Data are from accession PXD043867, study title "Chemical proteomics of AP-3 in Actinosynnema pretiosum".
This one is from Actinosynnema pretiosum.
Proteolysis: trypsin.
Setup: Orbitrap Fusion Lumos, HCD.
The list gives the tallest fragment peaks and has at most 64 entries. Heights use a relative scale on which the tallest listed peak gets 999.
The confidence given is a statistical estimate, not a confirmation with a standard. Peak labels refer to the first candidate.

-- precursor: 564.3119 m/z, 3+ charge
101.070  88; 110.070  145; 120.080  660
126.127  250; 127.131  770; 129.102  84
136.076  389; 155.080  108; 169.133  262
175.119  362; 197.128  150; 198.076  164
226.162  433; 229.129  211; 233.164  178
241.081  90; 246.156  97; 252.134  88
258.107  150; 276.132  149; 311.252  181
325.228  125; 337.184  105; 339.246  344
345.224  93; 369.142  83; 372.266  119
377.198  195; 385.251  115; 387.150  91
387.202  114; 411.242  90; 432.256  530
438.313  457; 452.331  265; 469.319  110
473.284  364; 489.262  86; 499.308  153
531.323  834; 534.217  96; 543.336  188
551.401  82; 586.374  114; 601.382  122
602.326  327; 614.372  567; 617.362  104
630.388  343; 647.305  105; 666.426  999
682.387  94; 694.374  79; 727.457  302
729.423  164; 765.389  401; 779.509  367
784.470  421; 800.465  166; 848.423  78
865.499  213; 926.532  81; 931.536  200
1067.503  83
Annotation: 175.119 (y1 +R), 246.156 (y2 +A), 345.224 (y3 +V), 432.256 (y4 +S), 531.323 (y5 +V), 630.388 (y6 +V), 784.470 (y8 +GP), 931.536 (y9 +F), 647.305 (b5), 229.129 (y2-NH3), 233.164 (a2), 369.142 (int(QEE-H2O)), 387.150 (int(QEE)), 534.217 (int(FQEE)), 101.070 (imm. Q), 120.080 (imm. F)
Candidates:
  IFQEEIFGPVVSVAR - very strong, 99%
Mods: none
Share of listed intensity explained: 29%
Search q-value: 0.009
From protein: Aldehyde dehydrogenase family protein (KCV87_15035, A0AA45R6Y7)
Position in protein: 399-413
Organism: Actinosynnema pretiosum
Observed mass: 1689.914 Da